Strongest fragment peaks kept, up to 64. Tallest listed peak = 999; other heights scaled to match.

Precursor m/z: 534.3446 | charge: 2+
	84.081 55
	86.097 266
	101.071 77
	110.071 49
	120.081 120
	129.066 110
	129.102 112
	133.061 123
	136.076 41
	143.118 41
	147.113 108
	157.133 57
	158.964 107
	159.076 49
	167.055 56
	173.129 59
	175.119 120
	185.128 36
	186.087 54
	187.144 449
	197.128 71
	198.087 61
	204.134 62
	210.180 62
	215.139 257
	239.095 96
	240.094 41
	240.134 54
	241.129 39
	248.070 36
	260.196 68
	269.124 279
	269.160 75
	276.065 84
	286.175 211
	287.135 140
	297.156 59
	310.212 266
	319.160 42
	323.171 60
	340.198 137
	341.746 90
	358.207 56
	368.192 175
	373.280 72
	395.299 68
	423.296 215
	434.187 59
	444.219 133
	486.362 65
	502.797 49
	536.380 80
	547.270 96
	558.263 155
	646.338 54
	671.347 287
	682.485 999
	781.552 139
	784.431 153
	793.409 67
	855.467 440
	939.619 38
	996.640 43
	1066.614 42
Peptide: AGGTVPVLILK
Confidence in the match: very strong
Modified residues: none; Molecular formula: C50H90N12O13; Monoisotopic mass: 1066.6750 Da; Backbone bonds with an ion: 9 of 10; Protein: Thermosome subunit (ths, A0A2K5ANY4); Species: Candidatus Nitrosocaldus; Neutral mass: 1066.675 Da; Cleavage: one end was not made by the enzyme; Stretches of unproven order: P6-V7
Ions assigned:
	84.081 55 "imm. K-NH3"
	86.097 266 "imm. L/I"
	101.071 77 "a2"
	110.071 49 "?"
	120.081 120 "?"
	129.066 110 "b2"
	129.102 112 "y1-H2O"
	133.061 123 "?"
	136.076 41 "?"
	143.118 41 "?"
	147.113 108 "y1"
	157.133 57 "?"
	158.964 107 "?"
	159.076 49 "?"
	167.055 56 "?"
	173.129 59 "?"
	175.119 120 "?"
	185.128 36 "?"
	186.087 54 "b3"
	187.144 449 "?"
	197.128 71 "?"
	198.087 61 "?"
	204.134 62 "?"
	210.180 62 "?"
	215.139 257 "?"
	239.095 96 "?"
	240.094 41 "?"
	240.134 54 "?"
	241.129 39 "?"
	248.070 36 "?"
	260.196 68 "y2"
	269.124 279 "b4-H2O"
	269.160 75 "?"
	276.065 84 "?"
	286.175 211 "?"
	287.135 140 "b4"
	297.156 59 "?"
	310.212 266 "int(PVL)"
	319.160 42 "?"
	323.171 60 "?"
	340.198 137 "?"
	341.746 90 "y6²⁺"
	358.207 56 "?"
	368.192 175 "b5-H2O"
	373.280 72 "y3"
	395.299 68 "?"
	423.296 215 "int(PVLI)"
	434.187 59 "?"
	444.219 133 "?"
	486.362 65 "y4"
	502.797 49 "?"
	536.380 80 "int(PVLIL)"
	547.270 96 "?"
	558.263 155 "?"
	646.338 54 "?"
	671.347 287 "?"
	682.485 999 "y6"
	781.552 139 "y7"
	784.431 153 "?"
	793.409 67 "?"
	855.467 440 "?"
	939.619 38 "y9"
	996.640 43 "y10"
	1066.614 42 "?"

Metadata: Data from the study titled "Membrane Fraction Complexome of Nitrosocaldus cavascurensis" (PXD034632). The sample derives from Candidatus Nitrosocaldus cavascurensis. The study investigates the subunit composition of the archaeal ammonia monooxygenase (AMO) complex using blue-native PAGE complexome profiling of membrane protein complexes. This dataset covers the thermophilic ammonia-oxidizing archaeon Nitrosocaldus cavascurensis, grown as a bioreactor batch culture; selected gel bands from one membrane preparation were analysed by mass spectrometry. Sample conditions: material: cell membrane fraction; medium: freshwater medium with 1 mM ammonium chloride and 1 mM pyruvate; setting: bioreactor batch culture at 68 °C, pH 7.0; extract: n-dodecyl-beta-D-maltoside solubilized membrane proteins, blue-native PAGE gel bands. Cleavage enzyme: trypsin. The measurements were made on Q Exactive HF. Charge deconvolution was applied to those fragments whose charge was readable.